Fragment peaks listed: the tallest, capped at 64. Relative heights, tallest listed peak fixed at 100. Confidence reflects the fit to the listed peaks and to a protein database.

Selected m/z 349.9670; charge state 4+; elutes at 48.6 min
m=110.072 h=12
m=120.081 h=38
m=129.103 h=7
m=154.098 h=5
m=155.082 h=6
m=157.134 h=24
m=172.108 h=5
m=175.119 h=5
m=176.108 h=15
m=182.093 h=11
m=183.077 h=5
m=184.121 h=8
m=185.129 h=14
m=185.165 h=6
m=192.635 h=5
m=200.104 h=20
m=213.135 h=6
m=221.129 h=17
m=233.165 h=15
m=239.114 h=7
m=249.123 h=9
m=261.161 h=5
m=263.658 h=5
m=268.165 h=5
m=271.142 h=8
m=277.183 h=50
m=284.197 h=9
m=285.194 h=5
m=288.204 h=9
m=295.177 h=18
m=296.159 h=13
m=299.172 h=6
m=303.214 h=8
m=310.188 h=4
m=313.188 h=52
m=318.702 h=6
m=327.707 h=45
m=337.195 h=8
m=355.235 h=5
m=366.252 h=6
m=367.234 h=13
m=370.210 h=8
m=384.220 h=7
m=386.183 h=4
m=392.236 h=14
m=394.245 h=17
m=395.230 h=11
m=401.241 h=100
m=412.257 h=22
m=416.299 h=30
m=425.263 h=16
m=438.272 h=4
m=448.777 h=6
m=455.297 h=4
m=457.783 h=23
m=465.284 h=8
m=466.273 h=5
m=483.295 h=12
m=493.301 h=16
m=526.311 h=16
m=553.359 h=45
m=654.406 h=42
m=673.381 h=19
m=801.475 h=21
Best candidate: QALVAIFTHLRK, almost certain
Monoisotopic mass: 1395.8351 Da
Error: +2.7 ppm
Share of listed intensity explained: 80%
From protein: Cytoplasmic dynein 1 heavy chain 1 (DYNC1H1, Q14204)
Residues: 355-366
Species: Homo sapiens
Fragment annotation: 110.072 = imm H, 120.081 = imm F, 129.103 = y1-H2O, 157.134 = internal-AL-CO, 172.108 = a2, 182.093 = b2-H2O, 183.077 = b2-NH3, 185.129 = internal-AL, 200.104 = b2, 221.129 = internal-FT-CO, 233.165 = internal-IF-CO, 239.114 = internal-TH, 249.123 = internal-FT, 261.161 = internal-IF, 277.183 = y4^2, 284.197 = internal-ALV, 285.194 = a3, 295.177 = b3-H2O, 296.159 = b3-NH3, 303.214 = y2, 313.188 = b3, 318.702 = y5-H2O^2, 327.707 = y5^2, 355.235 = internal-ALVA, 386.183 = internal-FTH, 392.236 = y6-H2O^2, 394.245 = b4-H2O, 395.230 = b4-NH3, 401.241 = y6^2, 412.257 = b4, 416.299 = y3, 448.777 = y7-H2O^2, 455.297 = a5, 457.783 = y7^2, 465.284 = b5-H2O, 483.295 = b5, 493.301 = y8^2, 553.359 = y4, 654.406 = y5, 801.475 = y6

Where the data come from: Sample: Homo sapiens. For digestion, trypsin was used. The fragments were produced by HCD.